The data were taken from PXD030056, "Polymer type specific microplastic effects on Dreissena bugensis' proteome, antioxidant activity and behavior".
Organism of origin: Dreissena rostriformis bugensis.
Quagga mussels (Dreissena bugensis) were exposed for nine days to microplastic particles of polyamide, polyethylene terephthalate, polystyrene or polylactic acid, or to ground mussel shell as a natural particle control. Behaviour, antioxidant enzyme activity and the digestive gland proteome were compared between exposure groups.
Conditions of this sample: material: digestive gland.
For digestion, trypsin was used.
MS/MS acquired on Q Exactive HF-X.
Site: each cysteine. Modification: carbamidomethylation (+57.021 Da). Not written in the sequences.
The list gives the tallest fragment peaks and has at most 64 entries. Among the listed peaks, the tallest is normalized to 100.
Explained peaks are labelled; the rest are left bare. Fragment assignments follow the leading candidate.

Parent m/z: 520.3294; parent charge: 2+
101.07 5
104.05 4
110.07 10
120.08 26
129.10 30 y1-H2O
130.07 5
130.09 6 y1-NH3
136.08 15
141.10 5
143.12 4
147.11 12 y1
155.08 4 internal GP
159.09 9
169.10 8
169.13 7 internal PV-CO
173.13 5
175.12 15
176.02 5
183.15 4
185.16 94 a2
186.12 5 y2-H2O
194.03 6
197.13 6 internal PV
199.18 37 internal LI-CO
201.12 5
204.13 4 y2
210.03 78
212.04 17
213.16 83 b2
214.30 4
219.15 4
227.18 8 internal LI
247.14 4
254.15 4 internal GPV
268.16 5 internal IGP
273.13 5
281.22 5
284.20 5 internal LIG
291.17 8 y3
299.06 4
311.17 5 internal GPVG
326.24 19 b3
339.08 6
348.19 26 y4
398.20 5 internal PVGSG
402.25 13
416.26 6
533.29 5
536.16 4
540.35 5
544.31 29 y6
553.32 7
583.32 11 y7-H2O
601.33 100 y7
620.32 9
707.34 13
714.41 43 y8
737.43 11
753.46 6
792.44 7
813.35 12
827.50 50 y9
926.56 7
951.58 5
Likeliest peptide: IVLIGPVGSGK (confidence 0.99)
Mods: none; Intensity explained: 62%; Bonds covered: 8 of 10; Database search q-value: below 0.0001; Stretches of unproven order: I1-V2, P6-V7